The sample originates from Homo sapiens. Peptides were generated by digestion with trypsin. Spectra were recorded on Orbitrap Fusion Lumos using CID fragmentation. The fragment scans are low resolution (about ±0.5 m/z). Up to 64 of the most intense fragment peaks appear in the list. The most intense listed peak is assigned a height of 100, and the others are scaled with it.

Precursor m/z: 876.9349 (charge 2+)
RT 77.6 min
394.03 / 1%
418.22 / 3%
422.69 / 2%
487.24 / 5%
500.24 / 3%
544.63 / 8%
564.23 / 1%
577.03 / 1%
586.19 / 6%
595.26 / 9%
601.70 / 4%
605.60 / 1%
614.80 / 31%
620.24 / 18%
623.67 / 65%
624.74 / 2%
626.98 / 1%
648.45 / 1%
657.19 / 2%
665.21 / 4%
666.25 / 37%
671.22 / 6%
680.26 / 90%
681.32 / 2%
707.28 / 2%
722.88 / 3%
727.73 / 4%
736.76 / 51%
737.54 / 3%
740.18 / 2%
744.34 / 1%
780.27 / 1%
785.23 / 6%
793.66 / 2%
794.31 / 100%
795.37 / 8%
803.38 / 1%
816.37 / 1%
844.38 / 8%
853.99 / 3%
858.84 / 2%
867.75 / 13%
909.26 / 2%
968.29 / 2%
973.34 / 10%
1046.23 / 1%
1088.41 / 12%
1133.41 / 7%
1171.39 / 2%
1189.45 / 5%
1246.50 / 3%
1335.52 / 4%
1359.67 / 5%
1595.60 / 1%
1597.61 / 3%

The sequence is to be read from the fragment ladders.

The precursor, m/z 876.9349 with charge state 2+, has neutral mass 1751.855 Da.

y fragments, read from the C-terminus, starting with one water and one proton (19.018):
y(n) 564.23: +545.21 = a gap, perhaps K(+304.21) + L/I
y(n) 665.21: +100.98 = T
y(n) 1133.41: +468.20 = unidentified residues
y(n) 1335.52: +202.11 = a gap, perhaps A + M, or D + S, or T + T
Taking the last y ion from MH+ leaves 417.34 = L/I with the terminal +304.21

b series, read from the N-terminus, starting from a proton (1.007):
b1 418.22: +417.21 = L/I with the terminal +304.21
b3 620.24: +202.02 = a gap, perhaps A + M, or D + S, or T + T
b4 707.28: +87.04 = S
b5 844.38: +137.10 = H
b6 973.34: +128.96 = E
b7 1088.41: +115.07 = D
b8 1189.45: +101.04 = T
b9 1246.50: +57.05 = G
b10 1359.67: +113.17 = L/I
The whole peptide (MH+ - H2O) lies 375.18 above the last b ion, matching unidentified residues

Together the steps give [TMTpro]-L{202.02}SHEDTGL{375.18}, with each open stretch written as its mass. Mass does not tell L from I, so L stands for either.

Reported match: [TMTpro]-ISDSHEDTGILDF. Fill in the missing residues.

SD weighs 202.059, for the gap of 202.02.
LDF weighs 375.179, for the gap of 375.18.
Its calculated mass is 1751.854 Da, and the precursor gives 1751.855.

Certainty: 0.99
Peak assignments: 564.23 -> y5, 665.21 -> y6, 1133.41 -> y10, 1335.52 -> y12, 418.22 -> b1, 620.24 -> b3, 707.28 -> b4, 844.38 -> b5, 973.34 -> b6, 1088.41 -> b7, 544.63 -> b7(2+), 1189.45 -> b8, 595.26 -> b8(2+), 1246.50 -> b9, 623.67 -> b9(2+), 1359.67 -> b10, 680.26 -> b10(2+), 736.76 -> b11(2+), 794.31 -> b12(2+), 487.24 -> b2-18, 614.80 -> b9-18(2+), 867.75 -> prec-18(2+)